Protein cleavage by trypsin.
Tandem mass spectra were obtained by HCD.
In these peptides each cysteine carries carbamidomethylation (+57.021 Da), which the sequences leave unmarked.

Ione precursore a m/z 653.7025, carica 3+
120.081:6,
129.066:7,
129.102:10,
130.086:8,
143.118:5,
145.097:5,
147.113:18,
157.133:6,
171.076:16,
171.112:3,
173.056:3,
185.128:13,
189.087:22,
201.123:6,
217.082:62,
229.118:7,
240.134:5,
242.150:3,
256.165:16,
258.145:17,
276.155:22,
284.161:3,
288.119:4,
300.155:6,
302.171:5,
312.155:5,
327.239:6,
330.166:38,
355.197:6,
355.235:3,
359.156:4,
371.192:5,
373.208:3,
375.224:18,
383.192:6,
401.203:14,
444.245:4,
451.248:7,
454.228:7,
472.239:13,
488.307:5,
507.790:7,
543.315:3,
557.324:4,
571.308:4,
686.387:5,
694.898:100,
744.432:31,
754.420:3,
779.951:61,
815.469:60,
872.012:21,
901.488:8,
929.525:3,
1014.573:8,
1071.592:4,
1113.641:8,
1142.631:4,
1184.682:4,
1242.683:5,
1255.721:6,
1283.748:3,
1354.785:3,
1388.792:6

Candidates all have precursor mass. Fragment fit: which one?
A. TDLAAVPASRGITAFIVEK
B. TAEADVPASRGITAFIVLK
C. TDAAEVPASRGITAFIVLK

Candidate A.

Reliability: 99%
Fragment assignments:
| m/z | ion |
|---|---|
| 120.081 | F immonium |
| 129.102 | y1-H2O |
| 130.086 | y1-NH3 |
| 143.118 | internal-AV-CO |
| 147.113 | y1 |
| 157.133 | internal-LA-CO |
| 171.112 | internal-AV |
| 185.128 | internal-LA |
| 189.087 | a2 |
| 201.123 | internal-DL-CO |
| 217.082 | b2 |
| 229.118 | internal-DL |
| 242.150 | internal-AAV |
| 256.165 | internal-LAA |
| 258.145 | y2-H2O |
| 276.155 | y2 |
| 300.155 | internal-DLA |
| 302.171 | a3 |
| 312.155 | b3-H2O |
| 330.166 | b3 |
| 355.197 | internal-VPAS |
| 355.235 | internal-LAAV |
| 371.192 | internal-DLAA |
| 373.208 | a4 |
| 375.224 | y3 |
| 383.192 | b4-H2O |
| 401.203 | b4 |
| 444.245 | a5 |
| 454.228 | b5-H2O |
| 472.239 | b5 |
| 488.307 | y4 |
| 543.315 | a6 |
| 571.308 | b6 |
| 686.387 | y13-NH3^2+ |
| 694.898 | y13^2+ |
| 744.432 | y14^2+ |
| 779.951 | y15^2+ |
| 815.469 | y16^2+ |
| 872.012 | y17^2+ |
| 929.525 | y18^2+ |
| 1388.792 | y13 |